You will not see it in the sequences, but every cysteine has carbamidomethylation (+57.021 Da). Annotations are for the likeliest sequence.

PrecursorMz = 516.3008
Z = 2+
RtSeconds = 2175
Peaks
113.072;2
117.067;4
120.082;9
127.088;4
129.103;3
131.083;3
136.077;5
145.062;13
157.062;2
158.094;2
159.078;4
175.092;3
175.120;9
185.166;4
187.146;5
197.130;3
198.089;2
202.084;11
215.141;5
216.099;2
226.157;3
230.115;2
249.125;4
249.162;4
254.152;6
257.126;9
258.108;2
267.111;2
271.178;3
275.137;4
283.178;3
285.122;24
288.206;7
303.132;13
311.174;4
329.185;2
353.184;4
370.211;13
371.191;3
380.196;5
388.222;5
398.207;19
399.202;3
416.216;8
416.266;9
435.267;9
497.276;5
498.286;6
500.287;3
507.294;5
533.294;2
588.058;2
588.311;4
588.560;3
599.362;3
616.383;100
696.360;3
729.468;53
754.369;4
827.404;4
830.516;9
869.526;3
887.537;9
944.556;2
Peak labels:
y1 +R: 175.120
y2 +L: 288.206
y3 +Q: 416.266
y5 +VT: 616.383
y6 +L: 729.468
y7 +T: 830.516
y8 +G: 887.537
y9 +G: 944.556
b2 +SG: 145.062
b3 +G: 202.084
b4 +T: 303.132
b5 +L: 416.216
y1-NH3: 158.094
y2-NH3: 271.178
y4-NH3: 500.287
y5-NH3: 599.362
y8-H2O: 869.526
y8-H2O++: 435.267
b4-H2O: 285.122
b5-H2O: 398.207
b6-H2O: 497.276
a2: 117.067
a4: 275.137
a5: 388.222
p-H2O++: 507.294
internal GT-CO: 131.083
internal GT: 159.078
internal TL-CO: 187.146
internal TL-H2O: 197.130
internal GGT-H2O: 198.089
internal TL: 215.141
internal GGT: 216.099
internal TQ: 230.115
internal VTQ-H2O: 311.174
internal VTQ: 329.185
Candidate sequences:
1. SGGTLVTQLR, secure
Chemical formula: C43H78N14O15
Explained intensity: 75%
Bonds covered: 8 of 9
Protein match: Cadherin-related family member 5 (CDHR5, Q9HBB8)

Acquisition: In terms of species, the sample is from Homo sapiens. Fragmented using HCD.